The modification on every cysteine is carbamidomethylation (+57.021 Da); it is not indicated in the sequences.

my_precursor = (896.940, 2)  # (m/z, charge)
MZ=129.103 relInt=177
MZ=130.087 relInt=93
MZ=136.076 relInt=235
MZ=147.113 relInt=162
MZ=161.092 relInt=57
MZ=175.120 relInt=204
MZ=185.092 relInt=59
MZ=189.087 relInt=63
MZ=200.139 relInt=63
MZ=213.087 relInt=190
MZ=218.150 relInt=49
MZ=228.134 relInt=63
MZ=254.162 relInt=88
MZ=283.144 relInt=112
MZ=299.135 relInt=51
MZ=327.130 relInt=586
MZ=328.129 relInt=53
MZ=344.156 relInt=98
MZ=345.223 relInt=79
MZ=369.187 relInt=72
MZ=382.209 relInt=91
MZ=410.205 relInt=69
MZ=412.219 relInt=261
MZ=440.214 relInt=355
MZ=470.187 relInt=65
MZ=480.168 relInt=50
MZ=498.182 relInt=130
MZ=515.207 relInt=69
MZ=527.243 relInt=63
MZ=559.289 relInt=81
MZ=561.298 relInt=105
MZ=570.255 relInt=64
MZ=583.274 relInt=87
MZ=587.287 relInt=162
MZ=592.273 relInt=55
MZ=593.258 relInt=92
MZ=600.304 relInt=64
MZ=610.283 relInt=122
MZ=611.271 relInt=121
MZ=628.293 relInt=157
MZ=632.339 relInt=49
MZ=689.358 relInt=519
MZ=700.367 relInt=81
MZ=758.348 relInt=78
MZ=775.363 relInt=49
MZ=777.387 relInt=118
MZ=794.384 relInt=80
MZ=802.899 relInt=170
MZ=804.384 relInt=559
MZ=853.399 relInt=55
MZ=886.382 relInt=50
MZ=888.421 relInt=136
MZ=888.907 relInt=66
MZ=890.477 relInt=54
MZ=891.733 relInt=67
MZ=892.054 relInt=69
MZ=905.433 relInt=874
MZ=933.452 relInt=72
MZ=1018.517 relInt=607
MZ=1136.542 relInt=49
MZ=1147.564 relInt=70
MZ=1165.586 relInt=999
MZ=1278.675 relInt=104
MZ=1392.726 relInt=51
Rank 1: TSPDNIFLTN[Deamidated]GASEAVR (firm)
PTMs: deamidation on N10
Formula: C76H121N21O29
Monoisotopic mass: 1791.8639 Da
Bond coverage: 11 of 16
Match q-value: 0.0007
Protein match: Nicotinanamine aminotransferase A (OsNAAT1, D7G750)
Position in protein: 131-147
Organism: Ectocarpus siliculosus
Measured neutral mass: 1791.865 Da
Order not shown by the fragments: T1-S2, P3-N5, S13-E14, A15-V16
Marked peaks: y11 1165.586, y9 905.433, y10 1018.517, internal PDN 327.130, y8 804.384, y7 689.358, internal PDNI 440.214, y1 175.120, internal PD 213.087, y15 2+ 802.899, internal PDNIF 587.287, b6 628.293, prec-NH3 2+ 888.421, b5-NH3 498.182, b6-H2O 610.283, b6-NH3 611.271, y5 561.298, y12 1278.675, internal PDNIFL 700.367, y15-NH3 2+ 794.384, y3 345.223, y11-H2O 1147.564, b5 515.207, b2 189.087, internal NI 228.134, internal NI-CO 200.139, internal SP 185.092, a2 161.092, y6 632.339, b7 775.363

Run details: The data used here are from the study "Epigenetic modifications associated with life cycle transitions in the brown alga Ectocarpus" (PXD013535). The sample was obtained from Ectocarpus siliculosus. Recorded for this sample: strain: Ec32; material: histones from isolated nuclei; extract: acid-extracted histones, SDS-PAGE gel band, protease digest. Peptides were produced with trypsin as the protease. Acquired on Q Exactive HF-X with HCD.